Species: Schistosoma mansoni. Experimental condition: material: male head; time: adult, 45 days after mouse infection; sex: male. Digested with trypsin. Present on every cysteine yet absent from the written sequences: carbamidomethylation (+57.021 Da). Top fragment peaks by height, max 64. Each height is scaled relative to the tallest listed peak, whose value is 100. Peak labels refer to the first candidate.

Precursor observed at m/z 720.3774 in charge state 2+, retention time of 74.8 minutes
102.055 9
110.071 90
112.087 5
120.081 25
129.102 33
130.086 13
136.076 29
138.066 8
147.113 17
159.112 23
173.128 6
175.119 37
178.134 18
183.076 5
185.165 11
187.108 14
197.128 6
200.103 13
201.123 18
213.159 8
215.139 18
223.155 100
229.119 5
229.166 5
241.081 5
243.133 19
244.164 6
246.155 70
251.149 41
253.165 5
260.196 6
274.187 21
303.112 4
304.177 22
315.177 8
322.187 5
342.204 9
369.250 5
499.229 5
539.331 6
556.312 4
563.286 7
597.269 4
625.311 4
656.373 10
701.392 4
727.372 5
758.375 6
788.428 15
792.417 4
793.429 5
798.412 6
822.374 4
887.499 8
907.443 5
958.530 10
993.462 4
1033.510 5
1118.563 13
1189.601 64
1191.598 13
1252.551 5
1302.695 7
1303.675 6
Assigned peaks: 175.119 -> y1 +R, 246.155 -> y2 +A, 701.392 -> y7, 788.428 -> y8 +S, 887.499 -> y9 +V, 958.530 -> y10 +A, 1118.563 -> y11 +C, 1189.601 -> y12 +A, 1302.695 -> y13 +I, 251.149 -> b2 +HI, 322.187 -> b3 +A, 304.177 -> b3-H2O, 223.155 -> a2, 159.112 -> int VS-CO, 185.165 -> int LV-CO, 187.108 -> int VS, 213.159 -> int LV, 303.112 -> int ACA, 110.071 -> imm(H), 112.087 -> imm(R-NH3)
Plausible peptides:
1. HIACAVSGLVADAR | confident
Mods: only the fixed ones | Calculated monoisotopic mass: 1438.7351 Da | Precursor error: +3.6 ppm | Backbone bonds with an ion: 9 of 13 | Organism: Schistosoma mansoni | Stretches of unproven order: G8-D12